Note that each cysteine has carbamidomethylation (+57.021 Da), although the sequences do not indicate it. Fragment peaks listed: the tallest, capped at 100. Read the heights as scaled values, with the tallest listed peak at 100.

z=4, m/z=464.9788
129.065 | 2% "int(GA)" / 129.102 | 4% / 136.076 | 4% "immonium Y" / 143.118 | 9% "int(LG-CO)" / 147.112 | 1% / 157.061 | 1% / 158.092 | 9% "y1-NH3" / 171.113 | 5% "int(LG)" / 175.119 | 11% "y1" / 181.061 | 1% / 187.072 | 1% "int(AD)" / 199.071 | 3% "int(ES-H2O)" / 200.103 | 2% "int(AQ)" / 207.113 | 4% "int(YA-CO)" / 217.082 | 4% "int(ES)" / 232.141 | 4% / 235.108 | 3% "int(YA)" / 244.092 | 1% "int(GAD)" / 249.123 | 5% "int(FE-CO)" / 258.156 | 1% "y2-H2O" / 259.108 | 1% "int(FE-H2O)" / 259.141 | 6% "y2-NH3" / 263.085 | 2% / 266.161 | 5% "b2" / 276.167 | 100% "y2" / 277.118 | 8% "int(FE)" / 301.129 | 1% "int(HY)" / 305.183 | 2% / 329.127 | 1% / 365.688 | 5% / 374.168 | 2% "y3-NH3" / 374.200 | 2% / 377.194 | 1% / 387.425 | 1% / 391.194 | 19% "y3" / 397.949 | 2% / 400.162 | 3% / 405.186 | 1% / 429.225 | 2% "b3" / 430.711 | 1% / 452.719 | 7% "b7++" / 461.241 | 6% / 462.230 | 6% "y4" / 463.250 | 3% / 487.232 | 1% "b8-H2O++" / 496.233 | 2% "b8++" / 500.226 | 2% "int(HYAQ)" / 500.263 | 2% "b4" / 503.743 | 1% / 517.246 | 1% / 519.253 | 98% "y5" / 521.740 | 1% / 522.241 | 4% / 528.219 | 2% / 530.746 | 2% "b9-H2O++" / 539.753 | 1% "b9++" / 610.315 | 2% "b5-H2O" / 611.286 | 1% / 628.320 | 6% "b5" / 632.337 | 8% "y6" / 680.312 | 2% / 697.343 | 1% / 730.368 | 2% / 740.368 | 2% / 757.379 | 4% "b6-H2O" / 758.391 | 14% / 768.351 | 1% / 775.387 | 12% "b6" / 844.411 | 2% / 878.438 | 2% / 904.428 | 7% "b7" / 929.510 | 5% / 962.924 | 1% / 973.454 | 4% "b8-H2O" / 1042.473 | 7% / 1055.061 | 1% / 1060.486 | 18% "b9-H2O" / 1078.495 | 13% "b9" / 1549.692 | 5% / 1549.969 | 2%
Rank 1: KHYAQFESSFLGADTR, firm, 99%
Modified residues: none
Chemical formula: C83H121N23O26
Matched intensity: 79%
Measured neutral mass: 1855.886 Da

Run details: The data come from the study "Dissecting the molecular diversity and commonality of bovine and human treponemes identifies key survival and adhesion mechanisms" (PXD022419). Experimental condition: organism: Treponema phagedenis; material: cell pellet. The digestion used trypsin. Acquired on Q Exactive.